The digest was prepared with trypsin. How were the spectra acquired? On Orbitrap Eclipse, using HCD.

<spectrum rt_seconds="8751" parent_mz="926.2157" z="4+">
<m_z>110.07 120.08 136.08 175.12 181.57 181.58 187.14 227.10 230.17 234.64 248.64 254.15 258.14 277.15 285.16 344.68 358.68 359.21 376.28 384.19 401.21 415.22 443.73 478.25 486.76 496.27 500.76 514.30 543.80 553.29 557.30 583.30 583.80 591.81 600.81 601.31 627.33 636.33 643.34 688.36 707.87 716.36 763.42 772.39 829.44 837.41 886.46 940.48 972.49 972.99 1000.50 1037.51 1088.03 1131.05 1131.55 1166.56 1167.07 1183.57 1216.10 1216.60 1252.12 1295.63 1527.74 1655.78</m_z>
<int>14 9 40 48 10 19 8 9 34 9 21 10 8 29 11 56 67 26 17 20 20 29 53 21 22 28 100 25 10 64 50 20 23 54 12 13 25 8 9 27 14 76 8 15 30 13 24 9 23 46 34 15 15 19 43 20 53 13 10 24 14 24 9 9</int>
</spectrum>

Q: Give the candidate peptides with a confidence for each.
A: [TMT6plex]-EHGYLGNLSAVASTEGTIEETLNEASRELPER (confident)

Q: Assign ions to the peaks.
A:
ion	m/z
y1	175.12
y3	401.21
y4	514.30
y5	643.34
y12++	707.87
y13++	772.39
y17++	972.49
y20++	1131.05
y21++	1166.56
y22++	1216.10
b1	359.21
b2	496.27
b2++	248.64
b3	553.29
b3++	277.15
b4	716.36
b4++	358.68
b5	829.44
b5++	415.22
b6	886.46
b6++	443.73
b7	1000.50
b7++	500.76
b8++	557.30
b9++	600.81
b10++	636.33
y3-NH3	384.19
y8-NH3	940.48
y10-NH3	1183.57
y14-NH3	1655.78
b9-H2O++	591.81
b10-H2O++	627.33
a4	688.36
internal PE	227.10
internal SAV	258.14
internal LGN	285.16
immonium H	110.07
immonium Y	136.08
tag ion	230.17
b9++ M+1	601.31
y17++ M+1	972.99
y20++ M+1	1131.55
y21++ M+1	1167.07
y22++ M+1	1216.60

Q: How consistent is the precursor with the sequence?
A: A theoretical m/z of 926.2169 puts the error at -1.2 ppm.

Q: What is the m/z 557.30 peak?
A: m/z 557.30 = b8++; the first 8 residues (EHGYLGNL), charge 2+.

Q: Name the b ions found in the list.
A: b1, b2, b3, b4, b5, b6, b7, b8, b9 and b10.

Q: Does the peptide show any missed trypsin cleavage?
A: Uncut after R27; total 1.